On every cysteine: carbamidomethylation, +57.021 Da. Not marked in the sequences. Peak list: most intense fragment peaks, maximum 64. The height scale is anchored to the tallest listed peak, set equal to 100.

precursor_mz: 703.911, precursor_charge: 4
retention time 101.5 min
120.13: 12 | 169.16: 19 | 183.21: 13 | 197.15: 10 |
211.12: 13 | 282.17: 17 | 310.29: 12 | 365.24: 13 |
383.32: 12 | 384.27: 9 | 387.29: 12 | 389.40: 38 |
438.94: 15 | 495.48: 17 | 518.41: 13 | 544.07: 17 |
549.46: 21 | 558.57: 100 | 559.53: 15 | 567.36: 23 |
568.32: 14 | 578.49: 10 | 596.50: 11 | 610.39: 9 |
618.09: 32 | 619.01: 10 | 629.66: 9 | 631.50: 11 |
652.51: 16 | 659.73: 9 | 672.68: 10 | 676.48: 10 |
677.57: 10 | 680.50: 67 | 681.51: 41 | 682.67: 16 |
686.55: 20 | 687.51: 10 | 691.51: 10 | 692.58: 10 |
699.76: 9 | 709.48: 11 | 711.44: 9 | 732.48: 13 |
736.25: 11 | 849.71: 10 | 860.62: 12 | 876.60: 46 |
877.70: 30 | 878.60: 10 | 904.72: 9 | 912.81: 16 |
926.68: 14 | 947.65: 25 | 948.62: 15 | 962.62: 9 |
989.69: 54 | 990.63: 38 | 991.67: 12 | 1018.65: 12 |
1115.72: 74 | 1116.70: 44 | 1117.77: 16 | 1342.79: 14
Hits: {"ERLPAIPVLPLATVGGLPASQTLIEEK": "99%"}
Mods: none
Chemical formula: C128H218N32O38
Explained intensity: 62%
Bonds covered: 15 of 26
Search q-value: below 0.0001
Taxon: Toxoplasma gondii
Residues the ladder does not order: E1-A5, L11-T13, G15-L17, I24-K27
Peak labels: y10++ 558.57 | y10 1115.72 | b6 680.50 | b9 989.69 | b8 876.60 | y10 isotope 1116.70 | b9 isotope 990.63 | b7++ 389.40 | b8 isotope 877.70 | y8 947.65 | b5 567.36 | b13++ 686.55 | b9++ 495.48 | b10++ 544.07 | a6 652.51 | y18++ 912.81 | y8 isotope 948.62 | b8++ 438.94 | y13 1342.79 | y4 518.41 | y6 732.48 | y7 860.62 | y9 1018.65 | y3-H2O 387.29 | y5 631.50 | b14++ 736.25 | b17++ 849.71 | p-H2O++++ 699.76

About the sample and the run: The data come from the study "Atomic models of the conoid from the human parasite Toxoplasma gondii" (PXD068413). The biological source of the sample is Toxoplasma gondii. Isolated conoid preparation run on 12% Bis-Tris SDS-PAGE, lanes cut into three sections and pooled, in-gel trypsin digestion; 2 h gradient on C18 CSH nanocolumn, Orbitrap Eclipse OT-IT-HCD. Peptides were generated by digestion with trypsin. Acquisition was done on Orbitrap Eclipse. Expect fragment mass errors of up to 0.5 m/z.